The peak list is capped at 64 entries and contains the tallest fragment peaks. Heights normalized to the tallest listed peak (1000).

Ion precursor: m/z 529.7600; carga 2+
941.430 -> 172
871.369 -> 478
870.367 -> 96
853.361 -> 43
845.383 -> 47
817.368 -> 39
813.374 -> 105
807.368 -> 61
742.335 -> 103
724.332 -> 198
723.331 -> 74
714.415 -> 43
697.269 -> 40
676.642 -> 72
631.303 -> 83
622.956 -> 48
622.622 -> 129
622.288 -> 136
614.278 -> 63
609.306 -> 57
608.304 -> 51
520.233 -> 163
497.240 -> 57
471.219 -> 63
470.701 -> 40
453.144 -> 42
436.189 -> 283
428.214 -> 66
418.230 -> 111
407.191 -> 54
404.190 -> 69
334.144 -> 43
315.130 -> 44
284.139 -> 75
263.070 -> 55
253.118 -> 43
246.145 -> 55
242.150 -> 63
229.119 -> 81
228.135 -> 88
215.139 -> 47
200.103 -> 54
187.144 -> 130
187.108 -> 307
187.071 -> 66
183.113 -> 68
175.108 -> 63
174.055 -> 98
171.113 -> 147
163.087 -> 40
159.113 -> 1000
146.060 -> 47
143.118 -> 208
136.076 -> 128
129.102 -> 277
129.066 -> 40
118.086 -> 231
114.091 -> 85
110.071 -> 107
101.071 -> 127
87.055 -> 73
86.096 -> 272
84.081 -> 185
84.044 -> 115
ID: GLAGEGEQAQV
Match confidence: near certain, 99%
Other contenders: none
Mods: none; Formula: C43H71N13O18; Bond coverage: 7 of 10; Source protein: Transcription factor E4F1 (E4F1, Q66K89); Position in protein: 172-182; Observed mass: 1057.505 Da; Residues the ladder does not order: G1-L2, G4-E5, G6-E7
Assignments: 84.044: immonium E-H2O, 86.096: immonium L/I, 101.071: immonium Q, 118.086: y1, 143.118: a2, 171.113: b2, 228.135: y2-H2O, 229.119: y2-NH3, 242.150: b3, 246.145: y2, 315.130: GEQ internal, 428.214: b5, 614.278: b7, 631.303: y6, 724.332: b8-H2O, 742.335: b8, 813.374: b9, 817.368: y8, 941.430: b10

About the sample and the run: The sample comes from Homo sapiens. Experimental condition: run type: fraction series; strain: SK-N-MC expressing HLA-A*02:01; material: cells; health: Ewing sarcoma; treatment: interferon gamma; dose: 100 IU/mL; time: 24 h; extract: HLA class I peptides (bb7.2 immunoprecipitation); fraction: 10. Enzyme: none (no digestion step). Peptides were fragmented with HCD and the spectra were recorded on Orbitrap Fusion.